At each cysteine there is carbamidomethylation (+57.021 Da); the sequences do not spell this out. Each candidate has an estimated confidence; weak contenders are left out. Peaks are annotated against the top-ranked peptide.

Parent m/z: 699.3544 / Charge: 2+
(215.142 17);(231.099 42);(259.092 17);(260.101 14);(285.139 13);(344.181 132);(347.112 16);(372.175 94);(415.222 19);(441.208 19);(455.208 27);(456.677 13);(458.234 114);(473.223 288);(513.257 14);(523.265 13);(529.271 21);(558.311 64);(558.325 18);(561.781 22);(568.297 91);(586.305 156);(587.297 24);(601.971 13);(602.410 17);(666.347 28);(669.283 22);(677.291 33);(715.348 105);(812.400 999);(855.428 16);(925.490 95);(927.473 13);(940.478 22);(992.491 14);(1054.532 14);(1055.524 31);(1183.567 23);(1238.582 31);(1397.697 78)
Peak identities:
  458.234 y4
  529.271 y5
  715.348 y6
  812.400 y7
  925.490 y8
  1054.532 y9
  1183.567 y10
  215.142 b2
  344.181 b3
  473.223 b4
  586.305 b5
  940.478 b8
  441.208 y4-NH3
  455.208 b4-H2O
  568.297 b5-H2O
  558.311 a5
  1397.697 precursor
  231.099 int(EE-CO)
  259.092 int(EE)
  372.175 int(LEE)
  523.265 int(PWAPA)
Candidates, best first:
* TLEELPWAPADR	99%
PTMs: none
Precursor error: -3.2 ppm
Cleavages seen: 7 of 11
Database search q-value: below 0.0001
Taxon: Akkermansia muciniphila
Neutral mass: 1396.694 Da
Order not fixed by the main ion series: T1-L2, P9-R12

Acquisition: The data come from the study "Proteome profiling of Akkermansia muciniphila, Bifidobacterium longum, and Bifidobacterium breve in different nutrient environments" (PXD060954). Source organism: Akkermansia muciniphila ATCC BAA-835. Sample details: strain: ATCC BAA-835; treatment: monoculture; medium: BHI base medium; material: cell pellet; time: 24 h. Peptides were produced with trypsin as the protease. The measurements were made on timsTOF Pro.